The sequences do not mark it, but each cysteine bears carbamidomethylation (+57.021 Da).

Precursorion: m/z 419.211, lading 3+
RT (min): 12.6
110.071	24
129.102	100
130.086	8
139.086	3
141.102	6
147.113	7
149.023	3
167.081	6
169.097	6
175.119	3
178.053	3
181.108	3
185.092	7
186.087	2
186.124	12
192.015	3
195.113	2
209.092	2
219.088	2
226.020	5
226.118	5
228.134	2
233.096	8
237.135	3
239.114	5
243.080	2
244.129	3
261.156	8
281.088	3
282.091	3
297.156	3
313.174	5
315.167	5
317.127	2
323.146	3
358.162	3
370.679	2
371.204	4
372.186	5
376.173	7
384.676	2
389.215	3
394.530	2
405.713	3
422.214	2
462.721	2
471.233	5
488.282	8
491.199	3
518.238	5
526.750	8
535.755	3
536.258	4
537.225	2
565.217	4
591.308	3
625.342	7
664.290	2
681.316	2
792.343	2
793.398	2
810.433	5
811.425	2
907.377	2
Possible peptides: {"GKEMGQHVQNK": "almost certain, 99%"}
Mods: none; Elemental formula: C51H86N18O17S; Observed mass: 1254.611 Da; Order taken from the database: G1-K2, G5-Q6
Assignments: 110.071 (immonium H) | 129.102 (y1-H2O) | 130.086 (y1-NH3) | 147.113 (y1) | 169.097 (b2-NH3) | 186.124 (b2) | 195.113 (y3^2) | 244.129 (y2-NH3) | 261.156 (y2) | 297.156 (b3-H2O) | 313.174 (y5^2) | 315.167 (b3) | 317.127 (int. MGQ) | 323.146 (int. GQH) | 371.204 (y3-H2O) | 372.186 (y3-NH3) | 384.676 (b7^2) | 389.215 (y3) | 405.713 (y7^2) | 422.214 (int. GQHV) | 462.721 (y8-NH3^2) | 471.233 (y8^2) | 488.282 (y4) | 526.750 (y9-H2O^2) | 535.755 (y9^2) | 536.258 (y9^2 iso1) | 625.342 (y5) | 793.398 (y7-NH3)

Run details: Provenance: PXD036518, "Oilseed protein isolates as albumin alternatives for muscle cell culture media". Sample conditions: organism: Brassica napus; material: rapeseed protein isolate; extract: alkaline extraction, acid precipitation, soluble at pH 7.2, ultrafiltration 3 kDa. The peptides come from proteins digested with trypsin. Mass spectrometer Orbitrap Exploris 480, fragmentation HCD.